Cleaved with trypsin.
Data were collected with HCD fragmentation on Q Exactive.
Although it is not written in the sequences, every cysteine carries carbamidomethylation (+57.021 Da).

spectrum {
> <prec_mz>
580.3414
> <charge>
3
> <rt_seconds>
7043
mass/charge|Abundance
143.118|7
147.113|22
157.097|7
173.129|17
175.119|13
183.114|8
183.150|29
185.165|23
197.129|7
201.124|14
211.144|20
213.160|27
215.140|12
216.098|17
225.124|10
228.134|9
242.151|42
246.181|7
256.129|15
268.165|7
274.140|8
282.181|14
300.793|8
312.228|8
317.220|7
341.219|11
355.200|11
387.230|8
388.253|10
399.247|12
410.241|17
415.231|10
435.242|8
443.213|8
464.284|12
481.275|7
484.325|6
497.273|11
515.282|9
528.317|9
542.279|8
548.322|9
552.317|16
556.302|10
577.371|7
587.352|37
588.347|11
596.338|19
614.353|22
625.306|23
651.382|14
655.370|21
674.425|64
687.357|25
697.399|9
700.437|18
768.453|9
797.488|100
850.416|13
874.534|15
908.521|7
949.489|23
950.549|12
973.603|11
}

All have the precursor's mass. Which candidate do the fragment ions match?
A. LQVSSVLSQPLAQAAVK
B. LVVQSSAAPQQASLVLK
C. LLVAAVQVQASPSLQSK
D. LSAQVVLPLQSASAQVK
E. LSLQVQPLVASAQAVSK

Pick A, LQVSSVLSQPLAQAAVK. In terms of matched b and y ions, the counts are 12 for A, 4 for B, 1 for C, 3 for D and 2 for E.

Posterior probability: 0.99
Fragment matches: [(147.113, "y1"), (246.181, "y2"), (317.220, "y3"), (388.253, "y4"), (587.352, "y6"), (700.437, "y7"), (797.488, "y8"), (399.247, "y8++"), (242.151, "b2"), (341.219, "b3"), (515.282, "b5"), (614.353, "b6"), (908.521, "y9-NH3"), (225.124, "b2-NH3"), (410.241, "b4-H2O"), (497.273, "b5-H2O"), (596.338, "b6-H2O"), (256.129, "internal VSS-H2O"), (274.140, "internal VSS"), (481.275, "internal PLAQA"), (552.317, "internal PLAQAA")]
Probably co-isolated: LPAHHVIVTVPLGFLK, charge 3, m/z 581.02; its peaks: b2 211.144, b3 282.181, y4 464.284, b5 556.302, y5 577.371, b6 655.370, y6 674.425, b7 768.453, y8 874.534, y9 973.603